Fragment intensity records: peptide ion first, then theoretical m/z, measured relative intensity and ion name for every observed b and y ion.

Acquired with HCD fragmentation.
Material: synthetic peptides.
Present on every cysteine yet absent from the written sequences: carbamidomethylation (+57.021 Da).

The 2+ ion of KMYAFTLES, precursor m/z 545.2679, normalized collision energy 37
106.050;100 <y1>
235.092;12 <y2>
260.143;7 <b2>
321.159;2 <b5 2+>
348.177;1 <y3>
371.683;2 <b6 2+>
423.206;19 <b3>
494.243;36 <b4>
641.312;44 <b5>
742.359;51 <b6>
855.443;25 <b7>
984.486;2 <b8>

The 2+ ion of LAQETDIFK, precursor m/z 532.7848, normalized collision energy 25
147.113;14 <y1>
185.128;84 <b2>
294.181;26 <y2>
312.174;2 <y5 2+>
313.187;20 <b3>
376.695;1 <y6 2+>
407.265;12 <y3>
440.724;100 <y7 2+>
442.230;7 <b4>
476.243;23 <y8 2+>
522.292;10 <y4>
543.277;1 <b5>
623.340;28 <y5>
658.304;3 <b6>
752.383;54 <y6>
771.388;2 <b7>
880.441;71 <y7>
918.457;1 <b8>
951.478;39 <y8>

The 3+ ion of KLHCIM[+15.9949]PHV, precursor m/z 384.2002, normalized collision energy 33
118.086;24 <y1>
176.603;1 <y3 2+>
190.126;9 <b3 2+>
242.186;5 <b2>
255.145;100 <y2>
270.142;5 <b4 2+>
306.662;2 <y5 2+>
326.684;4 <b5 2+>
352.198;89 <y3>
379.245;18 <b3>
386.678;3 <y6 2+>
400.201;4 <b6 2+>
455.207;22 <y7 2+>
499.233;11 <y4>
511.749;6 <y8 2+>
517.257;1 <b8 2+>
539.276;7 <b4>
612.317;5 <y5>
652.360;3 <b5>
772.348;8 <y6>
799.395;3 <b6>

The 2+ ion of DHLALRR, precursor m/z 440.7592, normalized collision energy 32
175.119;27 <y1>
253.093;46 <b2>
383.246;100 <y6 2+>
515.341;14 <y4>
628.425;11 <y5>

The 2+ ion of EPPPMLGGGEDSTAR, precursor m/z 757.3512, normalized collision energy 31
175.119;5 <y1>
227.103;6 <b2>
246.156;1 <y2>
324.155;2 <b3>
421.208;1 <b4>
434.236;11 <y4>
595.777;10 <y12 2+>
644.304;100 <y13 2+>
665.333;1 <b6>
692.830;10 <y14 2+>
735.327;4 <y7>
792.348;13 <y8>
849.370;53 <y9>
962.454;25 <y10>
1093.494;8 <y11>
1190.547;27 <y12>
1287.600;30 <y13>

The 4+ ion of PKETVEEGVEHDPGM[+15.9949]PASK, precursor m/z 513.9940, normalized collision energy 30
147.113;12 <y1>
201.621;9 <y4 2+>
226.155;13 <b2>
234.145;17 <y2>
275.139;4 <y5 2+>
278.160;18 <b5 2+>
305.182;5 <y3>
342.682;18 <b6 2+>
352.176;29 <y7 2+>
355.198;8 <b3>
402.235;79 <y4>
407.203;15 <b7 2+>
409.689;3 <y8 2+>
412.535;5 <b11 3+>
414.192;4 <y12 3+>
435.714;3 <b8 2+>
450.877;28 <b12 3+>
456.245;12 <b4>
478.219;16 <y9 2+>
483.228;3 <b13 3+>
502.235;9 <b14 3+>
542.740;22 <y10 2+>
549.270;10 <y5>
551.247;4 <b15 3+>
555.314;19 <b5>
592.274;13 <y11 2+>
606.292;7 <y6>
618.299;3 <b11 2+>
620.785;100 <y12 2+>
652.639;6 <y18 3+>
675.812;12 <b12 2+>
684.356;18 <b6>
685.306;56 <y13 2+>
703.344;61 <y7>
749.828;36 <y14 2+>
752.849;29 <b14 2+>
813.399;4 <b7>
818.371;13 <y8>
826.367;8 <b15 2+>
870.420;4 <b8>
955.430;5 <y9>

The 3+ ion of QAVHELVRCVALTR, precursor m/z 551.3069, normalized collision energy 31
175.119;24 <y1>
200.103;14 <b2>
276.167;2 <y2>
299.171;8 <b3>
360.197;1 <y6 2+>
389.251;3 <y3>
436.230;1 <b4>
438.248;8 <y7 2+>
460.288;12 <y4>
487.782;12 <y8 2+>
544.324;45 <y9 2+>
559.356;4 <y5>
565.273;1 <b5>
608.845;82 <y10 2+>
632.335;2 <b11 2+>
677.375;100 <y11 2+>
688.877;1 <b12 2+>
719.387;7 <y6>
726.909;76 <y12 2+>
739.401;3 <b13 2+>
762.427;20 <y13 2+>

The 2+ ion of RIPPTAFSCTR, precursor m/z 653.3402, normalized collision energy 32
175.119;24 <y1>
270.192;43 <b2>
276.167;4 <y2>
392.229;3 <b7 2+>
435.745;2 <b8 2+>
470.221;6 <y8 2+>
518.748;54 <y9 2+>
523.229;4 <y4>
565.346;3 <b5>
636.383;15 <b6>
670.298;4 <y5>
741.335;3 <y6>
783.451;9 <b7>
870.483;7 <b8>
939.435;14 <y8>
1030.514;6 <b9>
1036.488;100 <y9>
1131.562;5 <b10>
1149.572;34 <y10>

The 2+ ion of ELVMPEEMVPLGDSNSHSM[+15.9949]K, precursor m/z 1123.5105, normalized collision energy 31
147.113;1 <y1>
243.134;44 <b2>
294.148;1 <y2>
342.202;49 <b3>
381.180;4 <y3>
473.243;5 <b4>
518.239;3 <y4>
570.296;1 <b5>
594.769;2 <y11 2+>
605.271;3 <y5>
719.314;1 <y6>
806.346;10 <y7>
828.381;10 <b7>
887.393;22 <y16 2+>
952.913;12 <y17 2+>
959.421;8 <b8>
978.395;11 <y9>
1058.490;6 <b9>
1188.531;100 <y11>
1287.600;11 <y12>
1418.640;7 <y13>
1547.683;4 <y14>
1773.778;23 <y16>